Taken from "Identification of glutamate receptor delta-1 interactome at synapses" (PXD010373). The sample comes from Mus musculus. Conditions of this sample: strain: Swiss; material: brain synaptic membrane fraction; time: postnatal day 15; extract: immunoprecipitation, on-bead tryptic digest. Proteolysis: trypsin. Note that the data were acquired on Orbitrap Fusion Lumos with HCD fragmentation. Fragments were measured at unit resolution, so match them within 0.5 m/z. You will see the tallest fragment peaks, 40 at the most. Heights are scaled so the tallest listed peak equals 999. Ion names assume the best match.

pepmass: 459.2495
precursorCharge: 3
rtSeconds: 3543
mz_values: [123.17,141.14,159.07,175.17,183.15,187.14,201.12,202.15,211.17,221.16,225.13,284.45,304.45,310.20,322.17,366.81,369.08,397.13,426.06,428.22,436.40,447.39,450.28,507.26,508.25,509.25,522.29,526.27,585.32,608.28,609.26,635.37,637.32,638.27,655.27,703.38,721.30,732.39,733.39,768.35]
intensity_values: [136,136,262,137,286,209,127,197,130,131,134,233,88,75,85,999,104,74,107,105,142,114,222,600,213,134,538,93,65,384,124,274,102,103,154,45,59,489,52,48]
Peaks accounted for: 175.17 = y1; 225.13 = b2-NH3; 322.17 = y2; 450.28 = y4; 507.26 = y5; 526.27 = b5; 608.28 = y6; 609.26 = y6 13C; 637.32 = b6-H2O; 655.27 = b6; 703.38 = y7-H2O; 721.30 = y7; 768.35 = b7
First choice: QILNGELTGGAFR (confidence 0.99)
Elemental formula: C60H98N18O19
Precursor mass error: +0.8 ppm
From protein: Oxysterol-binding protein-related protein 6 (Osbpl6, Q8BXR9)
Protein positions: 565-577
Neutral mass: 1374.727 Da